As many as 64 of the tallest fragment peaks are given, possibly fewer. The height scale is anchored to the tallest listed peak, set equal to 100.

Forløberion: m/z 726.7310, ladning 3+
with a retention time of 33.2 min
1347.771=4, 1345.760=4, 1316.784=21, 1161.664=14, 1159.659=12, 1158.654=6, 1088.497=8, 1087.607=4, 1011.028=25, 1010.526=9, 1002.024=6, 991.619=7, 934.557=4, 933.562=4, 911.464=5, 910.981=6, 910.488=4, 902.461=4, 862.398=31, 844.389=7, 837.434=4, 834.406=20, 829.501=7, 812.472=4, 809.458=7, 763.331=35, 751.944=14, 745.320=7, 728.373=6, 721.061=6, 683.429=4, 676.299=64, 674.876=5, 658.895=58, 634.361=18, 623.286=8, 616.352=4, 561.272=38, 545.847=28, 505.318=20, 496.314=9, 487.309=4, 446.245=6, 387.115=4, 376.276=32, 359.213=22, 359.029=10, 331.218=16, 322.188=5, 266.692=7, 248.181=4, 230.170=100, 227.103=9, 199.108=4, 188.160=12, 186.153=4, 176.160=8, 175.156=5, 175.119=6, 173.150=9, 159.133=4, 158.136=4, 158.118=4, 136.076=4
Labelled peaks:
y1 +K[TMT6plex] 376.276
y2 +E 505.318
y3 +E 634.361
y4 +K[TMT6plex] 991.619
y4 2+ 496.314
y5 2+ +V 545.847
y7 +PE 1316.784
y7 2+ 658.895
y9 2+ +SV 751.944
y10 2+ +D 809.458
y12 2+ +SN[Deamidated] 910.488
b1 +[TMT6plex]-E 359.213
b2 +S 446.245
b3 +N[Deamidated] 561.272
b4 +D 676.299
b5 +S 763.331
b6 +V 862.398
b8 +PE 1088.497
b11 2+ +VK[TMT6plex]E 837.434
y2-H2O 487.309
y3-H2O 616.352
b5-H2O 745.320
b6-H2O 844.389
a1 331.218
a6 834.406
prec-NH3 3+ 721.061
PE-CO internal 199.108
PE internal 227.103
PEVK[TMT6plex] internal 683.429
PEVK[TMT6plex]E internal 812.472
whole tag 230.170
What it could be:
#1 [TMT6plex]-ESN[Deamidated]DSVPEVK[TMT6plex]EEK[TMT6plex]	almost certain
Modifications: a TMT 6/10/11-plex tag on the N-terminus, deamidation on N3, a TMT 6/10/11-plex tag on K10 and a TMT 6/10/11-plex tag on K13
Chemical formula: C85[13C]12H159N18[15N]3O34
Calculated mass: 2177.1672 Da
Precursor error: +1.8 ppm
Intensity explained: 73%
From protein: Hydroxysteroid dehydrogenase-like protein 2 (Hsdl2, Q2TPA8)
Residues: 286-298

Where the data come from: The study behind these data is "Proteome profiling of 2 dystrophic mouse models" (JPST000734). Sample organism: Mus musculus. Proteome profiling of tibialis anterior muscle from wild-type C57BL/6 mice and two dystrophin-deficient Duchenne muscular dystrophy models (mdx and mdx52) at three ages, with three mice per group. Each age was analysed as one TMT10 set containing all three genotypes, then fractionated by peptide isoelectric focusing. Cleavage enzyme: trypsin. The instrument in this experiment was Q Exactive; ions were fragmented by HCD.